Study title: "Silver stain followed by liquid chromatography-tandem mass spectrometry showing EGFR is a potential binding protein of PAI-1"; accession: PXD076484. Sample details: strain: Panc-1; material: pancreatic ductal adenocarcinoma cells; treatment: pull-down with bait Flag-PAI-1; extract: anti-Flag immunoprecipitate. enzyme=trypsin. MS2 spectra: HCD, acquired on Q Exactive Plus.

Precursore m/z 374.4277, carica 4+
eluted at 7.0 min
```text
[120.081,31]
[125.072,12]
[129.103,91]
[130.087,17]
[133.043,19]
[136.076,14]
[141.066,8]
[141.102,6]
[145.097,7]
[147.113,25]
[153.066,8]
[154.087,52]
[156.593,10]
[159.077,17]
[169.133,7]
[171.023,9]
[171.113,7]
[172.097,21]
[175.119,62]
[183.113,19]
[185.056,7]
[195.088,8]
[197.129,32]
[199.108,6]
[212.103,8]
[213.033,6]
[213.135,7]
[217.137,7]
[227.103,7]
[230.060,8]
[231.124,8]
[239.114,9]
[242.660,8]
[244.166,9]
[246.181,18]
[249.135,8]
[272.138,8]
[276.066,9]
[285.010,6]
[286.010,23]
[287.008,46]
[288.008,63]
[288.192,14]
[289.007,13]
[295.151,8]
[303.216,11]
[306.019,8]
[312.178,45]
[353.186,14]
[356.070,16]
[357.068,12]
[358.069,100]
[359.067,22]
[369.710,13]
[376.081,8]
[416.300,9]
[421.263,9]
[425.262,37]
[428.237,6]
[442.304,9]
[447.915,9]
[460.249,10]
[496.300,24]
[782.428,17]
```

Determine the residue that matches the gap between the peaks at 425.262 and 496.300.
The gap is 71.038, which matches alanine (A), residue mass 71.037.

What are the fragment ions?
- y1 +R, 175.119
- y2 +H, 312.178
- y2²⁺, 156.593
- y3 +L, 425.262
- y3²⁺, 213.135
- y4 +A, 496.300
- y8, 782.428
- y9²⁺ +H, 460.249
- b2 +C[Carbamidomethyl]D, 276.066
- y2-NH3, 295.151
- a1, 133.043

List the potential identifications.
C[Carbamidomethyl]DAQTHGGATALHR - 99%

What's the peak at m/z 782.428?
The peak at m/z 782.428 is y8: the last 8 residues (GGATALHR), charge 1+.

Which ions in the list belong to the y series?
y1, y2, y3, y4, y8 and y9.

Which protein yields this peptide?
Ankyrin repeat domain-containing protein 39 (ANKRD39, Q53RE8), residues 90 to 103.

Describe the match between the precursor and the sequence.
A theoretical m/z of 374.4271 puts the error at +1.6 ppm.